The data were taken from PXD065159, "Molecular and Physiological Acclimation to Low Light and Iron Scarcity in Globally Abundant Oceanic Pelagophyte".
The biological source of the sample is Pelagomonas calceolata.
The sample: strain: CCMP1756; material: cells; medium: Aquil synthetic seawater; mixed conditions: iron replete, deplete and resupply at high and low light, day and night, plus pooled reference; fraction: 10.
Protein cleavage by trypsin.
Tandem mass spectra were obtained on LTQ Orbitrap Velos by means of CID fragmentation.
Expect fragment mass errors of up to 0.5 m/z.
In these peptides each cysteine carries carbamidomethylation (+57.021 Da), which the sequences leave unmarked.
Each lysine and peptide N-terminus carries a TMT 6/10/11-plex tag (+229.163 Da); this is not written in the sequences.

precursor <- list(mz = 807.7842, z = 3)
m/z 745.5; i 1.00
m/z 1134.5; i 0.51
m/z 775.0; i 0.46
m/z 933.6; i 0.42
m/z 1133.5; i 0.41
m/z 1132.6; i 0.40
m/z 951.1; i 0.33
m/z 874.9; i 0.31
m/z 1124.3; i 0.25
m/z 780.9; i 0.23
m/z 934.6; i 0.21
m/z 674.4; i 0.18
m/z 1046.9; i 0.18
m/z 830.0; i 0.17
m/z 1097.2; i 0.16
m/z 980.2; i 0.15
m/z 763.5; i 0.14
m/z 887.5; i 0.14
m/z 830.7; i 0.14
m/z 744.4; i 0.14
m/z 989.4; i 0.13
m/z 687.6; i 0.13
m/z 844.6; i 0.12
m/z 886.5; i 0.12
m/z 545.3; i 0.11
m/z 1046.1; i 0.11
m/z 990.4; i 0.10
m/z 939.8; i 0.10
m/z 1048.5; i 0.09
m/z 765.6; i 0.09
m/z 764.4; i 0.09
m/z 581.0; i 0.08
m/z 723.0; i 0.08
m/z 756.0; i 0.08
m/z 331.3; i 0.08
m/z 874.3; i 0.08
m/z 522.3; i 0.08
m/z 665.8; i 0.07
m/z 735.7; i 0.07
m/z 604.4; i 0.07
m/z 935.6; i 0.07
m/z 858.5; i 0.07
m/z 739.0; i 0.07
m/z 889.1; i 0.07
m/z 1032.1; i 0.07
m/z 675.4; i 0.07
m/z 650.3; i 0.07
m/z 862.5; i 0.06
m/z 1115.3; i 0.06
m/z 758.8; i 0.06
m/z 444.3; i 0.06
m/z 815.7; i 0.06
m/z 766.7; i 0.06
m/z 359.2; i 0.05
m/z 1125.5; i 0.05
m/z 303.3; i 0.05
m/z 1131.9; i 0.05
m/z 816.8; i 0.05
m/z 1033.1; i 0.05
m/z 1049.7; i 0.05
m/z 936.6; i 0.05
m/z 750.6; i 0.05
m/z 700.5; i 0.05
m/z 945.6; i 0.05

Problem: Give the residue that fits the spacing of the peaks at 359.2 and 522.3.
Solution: The two peaks differ by 163.1; this matches tyrosine (Y), residue mass 163.1.

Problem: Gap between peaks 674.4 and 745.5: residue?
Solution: The interval measures 71.1 and matches alanine (A), residue mass 71.0.

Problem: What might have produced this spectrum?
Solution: TLTEAEAAKDAVLQYPSR (confidence 99%)

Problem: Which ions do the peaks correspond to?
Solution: 745.5 is b5, 933.6 is y8, 874.9 is y14++, 1124.3 is b17++, 780.9 is b11++, 934.6 is y8 M+1, 674.4 is b4, 830.0 is b12++ or y13-H2O++, 763.5 is y6, 989.4 is y16++, 687.6 is b9++, 844.6 is y7-H2O, 886.5 is b13++, 545.3 is b3, 1046.1 is y17++, 1048.5 is y9, 765.6 is y12-H2O++, 764.4 is y6 M+1, 331.3 is b1, 522.3 is y4, 739.0 is y11++, 1032.1 is b15++, 675.4 is b4 M+1, 650.3 is y5, 862.5 is y7, 1115.3 is b17-H2O++, 444.3 is b2, 359.2 is y3, 303.3 is a1, 945.6 is b7

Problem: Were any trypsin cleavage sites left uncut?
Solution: 1 left uncut: after K9.

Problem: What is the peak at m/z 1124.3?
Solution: mz=1124.3; ion=b17++; description=the first 17 residues (TLTEAEAAKDAVLQYPS), charge 2+